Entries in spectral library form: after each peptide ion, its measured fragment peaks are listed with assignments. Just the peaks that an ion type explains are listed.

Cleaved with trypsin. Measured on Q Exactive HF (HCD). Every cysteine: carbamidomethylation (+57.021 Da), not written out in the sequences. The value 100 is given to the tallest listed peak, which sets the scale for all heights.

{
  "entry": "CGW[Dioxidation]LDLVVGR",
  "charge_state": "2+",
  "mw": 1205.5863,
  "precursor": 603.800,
  "mz": [1046.5537, 989.5379, 972.5166, 771.4710, 664.2397, 658.3891, 543.3593, 436.1284, 430.2775, 408.1332, 331.2085, 314.1805, 276.0959, 232.1397, 229.1191, 218.0592, 215.1146, 201.1236, 190.0650, 175.1194, 159.0919, 158.0927, 133.0431],
  "intensity": [25, 27, 15, 85, 13, 100, 63, 66, 53, 8, 59, 9, 7, 68, 10, 46, 12, 20, 19, 32, 17, 11, 68],
  "annotation": ["y9", "y8", "y8-NH3", "y7", "b5", "y6", "y5", "b3", "y4", "a3", "y3", "y3-NH3", "int(GW[Dioxidation])", "y2", "int(LD)", "b2", "y2-NH3", "int(LD-CO)", "a2", "y1", "Imm-W", "y1-NH3", "a1"]
}
Conf.: probable